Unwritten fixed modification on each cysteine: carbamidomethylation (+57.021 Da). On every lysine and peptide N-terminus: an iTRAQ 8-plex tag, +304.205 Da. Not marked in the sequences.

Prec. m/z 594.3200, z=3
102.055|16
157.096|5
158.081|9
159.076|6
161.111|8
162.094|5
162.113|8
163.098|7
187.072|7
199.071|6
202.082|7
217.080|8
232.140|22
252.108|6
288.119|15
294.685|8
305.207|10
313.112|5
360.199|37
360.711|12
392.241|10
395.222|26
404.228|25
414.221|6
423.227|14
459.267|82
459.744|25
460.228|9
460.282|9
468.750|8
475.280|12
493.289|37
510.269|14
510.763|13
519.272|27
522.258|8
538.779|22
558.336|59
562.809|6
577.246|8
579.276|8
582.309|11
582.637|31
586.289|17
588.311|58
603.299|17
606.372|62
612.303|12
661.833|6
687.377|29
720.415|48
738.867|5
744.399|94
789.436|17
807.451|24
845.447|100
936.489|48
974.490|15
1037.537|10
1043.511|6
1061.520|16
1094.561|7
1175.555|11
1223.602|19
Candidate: STINSETGEVVQGR (confidence 99%)
Calculated monoisotopic mass: 1779.9270 Da
Intensity explained: 71%
Bonds covered: 12 of 13
Protein's organism: Phaeodactylum tricornutum
Order not shown by the fragments: G13-R14
Identified fragments: 102.06: immonium E; 159.08: TG internal; 187.07: GE internal; 199.07: SE-H2O internal; 202.08: NS internal; 217.08: SE internal; 232.14: y2+; 288.12: ETG internal; 360.20: y3+; 392.24: b1+; 414.22: y8-H2O++; 423.23: y8++; 459.27: y4+; 475.28: b2-H2O+; 493.29: b2+; 522.26: y10-H2O++; 558.34: y5+; 579.28: y11-H2O++; 588.31: precursor-H2O+++; 606.37: b3+; 687.38: y6+; 720.42: b4+; 744.40: y7+; 789.44: b5-H2O+; 807.45: b5+; 845.45: y8+; 936.49: b6+; 974.49: y9+; 1037.54: b7+; 1043.51: y10-H2O+; 1061.52: y10+; 1094.56: b8+; 1175.56: y11+; 1223.60: b9+

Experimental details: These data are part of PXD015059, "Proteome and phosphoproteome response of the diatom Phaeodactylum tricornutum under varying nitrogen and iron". The origin of the sample is Phaeodactylum tricornutum. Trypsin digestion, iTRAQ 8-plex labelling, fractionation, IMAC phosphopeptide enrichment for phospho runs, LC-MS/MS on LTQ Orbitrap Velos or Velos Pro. Conditions of this sample: material: cells. Peptides were produced with trypsin as the protease. The data come from LTQ Orbitrap Velos.